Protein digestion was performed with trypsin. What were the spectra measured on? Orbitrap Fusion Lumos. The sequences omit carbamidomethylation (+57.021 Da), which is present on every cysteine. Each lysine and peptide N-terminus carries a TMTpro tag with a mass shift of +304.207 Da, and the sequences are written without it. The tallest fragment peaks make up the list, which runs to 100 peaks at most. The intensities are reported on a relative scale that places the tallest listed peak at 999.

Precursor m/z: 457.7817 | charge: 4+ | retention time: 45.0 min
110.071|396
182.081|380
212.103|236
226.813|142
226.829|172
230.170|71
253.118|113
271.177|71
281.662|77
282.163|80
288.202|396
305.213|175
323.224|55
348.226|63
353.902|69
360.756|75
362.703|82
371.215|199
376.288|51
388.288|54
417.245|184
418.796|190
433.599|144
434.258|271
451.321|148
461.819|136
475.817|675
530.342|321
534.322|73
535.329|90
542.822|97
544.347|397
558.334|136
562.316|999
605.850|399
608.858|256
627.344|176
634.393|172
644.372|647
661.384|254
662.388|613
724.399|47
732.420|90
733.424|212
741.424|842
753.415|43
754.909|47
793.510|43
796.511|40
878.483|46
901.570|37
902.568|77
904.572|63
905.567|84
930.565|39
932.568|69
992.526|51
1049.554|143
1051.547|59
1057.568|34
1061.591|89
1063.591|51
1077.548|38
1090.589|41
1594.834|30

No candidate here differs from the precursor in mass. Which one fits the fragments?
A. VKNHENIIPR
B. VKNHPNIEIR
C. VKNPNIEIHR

The answer is B. Per candidate, the matched b and y ions number 8 for A, 11 for B and 4 for C.

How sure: confident, 99%
Ions assigned: 110.071 = immonium H; 271.177 = y2-NH3; 288.202 = y2; 305.213 = cleaved tag; 362.703 = y6-NH3²⁺; 371.215 = y6²⁺; 376.288 = a1; 417.245 = y3; 418.796 = b2²⁺; 433.599 = b6³⁺; 475.817 = b3²⁺; 544.347 = b4²⁺; 627.344 = y5-NH3; 644.372 = y5; 724.399 = y6-NH3; 741.424 = y6; 878.483 = y7; 992.526 = y8